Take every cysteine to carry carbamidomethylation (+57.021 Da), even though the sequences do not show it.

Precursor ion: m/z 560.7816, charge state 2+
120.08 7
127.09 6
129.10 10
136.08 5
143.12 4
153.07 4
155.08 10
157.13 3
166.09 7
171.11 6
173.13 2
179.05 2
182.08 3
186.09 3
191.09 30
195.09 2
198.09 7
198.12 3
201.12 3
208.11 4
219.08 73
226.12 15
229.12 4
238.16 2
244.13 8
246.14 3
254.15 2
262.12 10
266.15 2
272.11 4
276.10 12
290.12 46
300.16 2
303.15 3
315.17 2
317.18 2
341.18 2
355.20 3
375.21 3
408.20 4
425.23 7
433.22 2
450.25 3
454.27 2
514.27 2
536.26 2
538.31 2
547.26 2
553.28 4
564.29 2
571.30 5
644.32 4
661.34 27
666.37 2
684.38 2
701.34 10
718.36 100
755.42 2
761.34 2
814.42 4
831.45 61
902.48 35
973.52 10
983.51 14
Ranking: {"M[Oxidation]AAIGPNRQF": "almost certain, 99%"}
Mods: oxidation on M1
Chemical formula: C48H77N15O14S
Calculated mass: 1119.5495 Da
Precursor mass error: -0.8 ppm
Share of listed intensity explained: 75%
Backbone bonds with an ion: 8 of 9
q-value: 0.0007
Protein: Prostaglandin E synthase 2 (pges-2, Q21925)
Measured neutral mass: 1119.549 Da
Peak identities: 718.36 -> y6, 219.08 -> b2, 831.45 -> y7, 290.12 -> b3, 902.48 -> y8, 191.09 -> a2, 661.34 -> y5, 226.12 -> b3-CH4SO, 973.52 -> y9, 155.08 -> b2-CH4SO, 262.12 -> a3, 701.34 -> y6-NH3, 166.09 -> y1, 120.08 -> Imm-F, 425.23 -> int. GPNR, 171.11 -> int. IG, 143.12 -> int. IG-CO, 272.11 -> b3-H2O, 814.42 -> y7-NH3, 644.32 -> y5-NH3, 450.25 -> y3, 433.22 -> y3-NH3, 564.29 -> y4, 547.26 -> y4-NH3

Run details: The origin of the sample is Caenorhabditis elegans. Conditions of this sample: strain: syp-4::ha(ie29); gfp::cosa-1(meIs8); genotype: HA-tagged SYP-4, GFP-tagged COSA-1; material: meiotic nuclei from germline; time: young adult (48 hours after L1); medium: peptone-enriched nematode growth medium with E. coli OP50; treatment: bait: anti-HA antibody (SYP-4::HA); extract: anti-HA immunoprecipitation, in-gel digestion. Proteolytic enzyme: chymotrypsin.